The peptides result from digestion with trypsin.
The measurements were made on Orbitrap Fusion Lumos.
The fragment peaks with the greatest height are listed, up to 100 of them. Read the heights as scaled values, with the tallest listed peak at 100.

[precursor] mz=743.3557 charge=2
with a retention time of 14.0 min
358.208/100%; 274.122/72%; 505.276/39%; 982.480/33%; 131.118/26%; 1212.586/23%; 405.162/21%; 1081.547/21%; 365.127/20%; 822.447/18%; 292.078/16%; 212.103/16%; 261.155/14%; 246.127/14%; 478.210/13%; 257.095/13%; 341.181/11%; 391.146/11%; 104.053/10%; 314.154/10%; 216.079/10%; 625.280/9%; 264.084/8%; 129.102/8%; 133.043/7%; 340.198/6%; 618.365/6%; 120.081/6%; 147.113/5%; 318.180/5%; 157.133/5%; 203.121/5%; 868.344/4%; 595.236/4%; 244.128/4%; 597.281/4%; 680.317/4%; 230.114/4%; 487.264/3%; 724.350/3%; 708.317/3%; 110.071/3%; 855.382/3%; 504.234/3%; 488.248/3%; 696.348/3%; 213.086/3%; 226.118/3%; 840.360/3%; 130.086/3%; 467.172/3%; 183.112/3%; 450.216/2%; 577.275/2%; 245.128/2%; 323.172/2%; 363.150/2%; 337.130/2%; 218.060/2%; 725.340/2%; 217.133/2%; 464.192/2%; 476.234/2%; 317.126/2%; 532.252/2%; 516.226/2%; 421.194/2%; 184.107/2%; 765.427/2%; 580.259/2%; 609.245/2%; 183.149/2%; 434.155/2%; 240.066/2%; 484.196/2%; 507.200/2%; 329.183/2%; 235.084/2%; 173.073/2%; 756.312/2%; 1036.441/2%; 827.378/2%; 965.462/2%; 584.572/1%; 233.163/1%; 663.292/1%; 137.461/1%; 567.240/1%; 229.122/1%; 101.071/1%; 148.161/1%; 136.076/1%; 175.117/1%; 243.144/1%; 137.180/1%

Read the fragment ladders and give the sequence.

At charge 2+, a precursor m/z of 743.3557 gives a neutral mass of 1484.697 Da.

y ladder, read from the C-terminal end, beginning with water plus a proton (19.018):
y1 147.113: +128.095 = K
y2 261.155: +114.042 = N
y3 358.208: +97.053 = P
y4 505.276: +147.068 = F
y5 618.365: +113.089 = L/I
y6 765.427: +147.062 = F
y7 822.447: +57.020 = G
y8 982.480: +160.033 = C(+57.02)
y9 1081.547: +99.067 = V
y10 1212.586: +131.039 = M
Whole peptide (MH+) minus the last y ion: 273.12 = possibly C(+57.02) + L/I, or S + W

b-ion ladder, read starting at the N-terminus, from a single proton (1.007):
b2 274.122: +273.115 = possibly C(+57.02) + L/I, or S + W
b3 405.162: +131.040 = M
b4 504.234: +99.072 = V
b(n) 868.344: +364.110 = a gap, not read here

These steps get as far as {273.115}MVC[Carbamidomethyl]GFLFPNK, leaving the gaps open. L is written for L/I.

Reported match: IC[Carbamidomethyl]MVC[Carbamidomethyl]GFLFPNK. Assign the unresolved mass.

273.115 Da is IC[Carbamidomethyl], whose residues add up to 273.115.
Its calculated mass is 1484.698 Da, and the precursor gives 1484.697.

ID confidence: secure, 99%
Assignments: 104.05 M immonium, 120.08 F immonium, 129.10 y1-H2O, 130.09 y1-NH3, 133.04 C(cam) immonium, 147.11 y1, 184.11 int(PN-CO), 212.10 int(PN), 217.13 int(FP-CO), 218.06 int(C[Carbamidomethyl]G), 243.14 y2-H2O, 244.13 y2-NH3, 245.13 int(FP), 246.13 a2, 261.16 y2, 264.08 int(C[Carbamidomethyl]M-CO), 274.12 b2, 292.08 int(C[Carbamidomethyl]M), 317.13 int(VC[Carbamidomethyl]G), 318.18 int(GFL), 340.20 y3-H2O, 341.18 y3-NH3, 358.21 y3, 365.13 int(C[Carbamidomethyl]GF), 391.15 int(C[Carbamidomethyl]MV), 405.16 b3, 464.19 int(VC[Carbamidomethyl]GF), 476.23 a4, 478.21 int(C[Carbamidomethyl]GFL), 487.26 y4-H2O, 488.25 y4-NH3, 504.23 b4, 505.28 y4, 618.37 y5, 765.43 y6, 822.45 y7, 840.36 a7, 868.34 b7, 965.46 y8-NH3, 982.48 y8, 1081.55 y9, 1212.59 y10